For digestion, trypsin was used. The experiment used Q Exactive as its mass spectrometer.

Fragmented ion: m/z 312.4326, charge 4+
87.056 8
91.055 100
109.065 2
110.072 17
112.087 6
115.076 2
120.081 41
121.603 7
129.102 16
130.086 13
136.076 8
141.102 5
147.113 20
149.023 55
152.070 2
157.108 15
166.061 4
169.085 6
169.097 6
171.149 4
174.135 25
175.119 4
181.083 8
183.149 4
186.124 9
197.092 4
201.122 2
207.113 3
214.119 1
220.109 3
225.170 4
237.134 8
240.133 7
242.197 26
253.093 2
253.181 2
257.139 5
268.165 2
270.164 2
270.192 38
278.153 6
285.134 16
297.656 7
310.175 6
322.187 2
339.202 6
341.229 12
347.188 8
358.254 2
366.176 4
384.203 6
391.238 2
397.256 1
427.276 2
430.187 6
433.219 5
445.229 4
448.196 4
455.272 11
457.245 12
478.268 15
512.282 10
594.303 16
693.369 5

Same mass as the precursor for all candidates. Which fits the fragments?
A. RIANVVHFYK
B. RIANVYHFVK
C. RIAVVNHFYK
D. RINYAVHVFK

Answer: A
Ion types: b and y; matched: 10 for A, 6 for B, 7 for C and 2 for D.

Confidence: 99%
Ions assigned: 87.056 immonium N; 110.072 immonium H; 112.087 immonium R-17; 120.081 immonium F; 129.102 y1-18; 130.086 y1-17; 136.076 immonium Y; 147.113 y1; 242.197 a2; 270.192 b2; 297.656 y4^2; 310.175 y2; 341.229 b3; 347.188 y5^2; 384.203 internal-VHF; 427.276 a4; 445.229 y7-17^2; 448.196 internal-HFY; 455.272 b4; 457.245 y3; 594.303 y4; 693.369 y5